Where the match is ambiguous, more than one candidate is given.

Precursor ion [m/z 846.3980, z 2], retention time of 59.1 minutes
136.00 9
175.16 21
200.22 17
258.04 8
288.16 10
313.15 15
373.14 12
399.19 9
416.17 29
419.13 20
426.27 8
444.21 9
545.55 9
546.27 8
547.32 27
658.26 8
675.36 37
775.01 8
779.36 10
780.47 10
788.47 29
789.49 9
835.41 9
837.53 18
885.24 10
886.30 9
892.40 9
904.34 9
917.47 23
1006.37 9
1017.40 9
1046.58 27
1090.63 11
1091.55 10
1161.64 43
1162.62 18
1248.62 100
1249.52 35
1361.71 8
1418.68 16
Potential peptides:
#1 AN[Deamidated]SGLSDEEIQQMIR | 0.95
Mods: deamidation on N2; Chemical formula: C68H114N20O28S; Mass error: -1.0 ppm; Cleavages seen: 12 of 14; Observed mass: 1690.781 Da; Order taken from the database: A1-S3
What each peak is: 175.16 (y1); 288.16 (y2); 313.15 (b4-H2O); 416.17 (a5); 419.13 (y3); 426.27 (b5-H2O); 444.21 (b5); 547.32 (y4); 658.26 (y5-NH3); 675.36 (y5); 788.47 (y6); 789.49 (y6 iso1); 837.53 (parent-H2O²⁺); 904.34 (b9); 917.47 (y7); 1017.40 (b10); 1046.58 (y8); 1161.64 (y9); 1162.62 (y9 iso1); 1248.62 (y10); 1249.52 (y10 iso1); 1361.71 (y11); 1418.68 (y12)

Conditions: The proteins had been digested by trypsin. Measured on Orbitrap Fusion (HCD). Fragment m/z values are accurate only to about 0.5.